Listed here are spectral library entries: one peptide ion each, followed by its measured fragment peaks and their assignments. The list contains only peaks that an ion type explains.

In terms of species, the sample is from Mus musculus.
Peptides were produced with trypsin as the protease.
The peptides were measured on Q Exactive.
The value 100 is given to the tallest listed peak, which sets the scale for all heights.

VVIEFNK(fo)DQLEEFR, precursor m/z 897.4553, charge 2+
(171.149 26) <a2>
(175.119 15) <y1>
(199.144 69) <b2>
(322.186 32) <y2>
(580.275 20) <y4>
(821.409 30) <y6>
(936.438 81) <y7>
(1092.531 49) <y8>
(1206.564 47) <y9>
(1353.640 100) <y10>
(1482.681 64) <y11>
Certainty: good

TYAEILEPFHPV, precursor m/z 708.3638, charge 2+
(136.076 21) <Y immonium>
(173.091 3) <internal AE-CO>
(201.087 21) <internal AE>
(207.112 3) <internal YA-CO>
(215.139 28) <y2>
(235.108 4) <internal YA>
(237.123 100) <a2>
(243.134 6) <internal EI>
(265.118 41) <b2>
(308.160 4) <a3>
(314.170 13) <internal AEI>
(334.187 8) <y3-H2O>
(336.155 23) <b3>
(352.197 17) <y3>
(382.188 37) <internal PFH>
(447.188 5) <b4-H2O>
(465.198 15) <b4>
(511.230 13) <internal EPFH>
(596.319 42) <y5>
(838.445 28) <y7>
(1080.562 13) <y9>
(1151.614 10) <y10>
Certainty: firm